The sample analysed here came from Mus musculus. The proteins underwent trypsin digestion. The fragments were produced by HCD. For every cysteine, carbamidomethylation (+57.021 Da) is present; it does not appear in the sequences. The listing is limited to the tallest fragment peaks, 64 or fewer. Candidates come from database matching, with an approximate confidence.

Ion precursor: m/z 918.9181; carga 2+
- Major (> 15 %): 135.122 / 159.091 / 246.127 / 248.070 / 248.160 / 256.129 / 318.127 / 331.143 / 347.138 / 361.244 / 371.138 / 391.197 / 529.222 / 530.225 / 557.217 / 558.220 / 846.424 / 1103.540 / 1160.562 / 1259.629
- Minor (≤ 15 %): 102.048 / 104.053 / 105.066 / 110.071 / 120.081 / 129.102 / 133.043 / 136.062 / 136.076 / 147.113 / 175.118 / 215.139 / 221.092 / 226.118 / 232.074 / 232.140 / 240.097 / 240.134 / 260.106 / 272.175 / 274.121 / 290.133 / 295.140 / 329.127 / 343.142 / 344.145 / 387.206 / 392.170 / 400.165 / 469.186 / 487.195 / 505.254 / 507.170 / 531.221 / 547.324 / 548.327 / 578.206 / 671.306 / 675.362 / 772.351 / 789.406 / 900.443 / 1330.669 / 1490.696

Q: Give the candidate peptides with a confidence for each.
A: SCVCAVGWAGNGLLCGR [0.99]

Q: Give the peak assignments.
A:
y11	1160.56
imm(W)	159.09
y8	846.42
b2	248.07
y12	1259.63
y10	1103.54
int. VCA	331.14
b3	347.14
y2	232.14
y3	392.17
y13	1330.67
b5	578.21
y14	1490.70
y4	505.25
y6	675.36
imm(C(cam))	133.04
int. LLC	387.21
y1	175.12
y7	789.41
b4	507.17
b3-H2O	329.13

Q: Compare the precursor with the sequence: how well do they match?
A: The calculated m/z comes out at 918.9187, for an error of -0.7 ppm.

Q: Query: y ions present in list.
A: y1, y2, y3, y4, y6, y7, y8, y10, y11, y12, y13 and y14.

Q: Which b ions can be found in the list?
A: b2, b3, b4 and b5.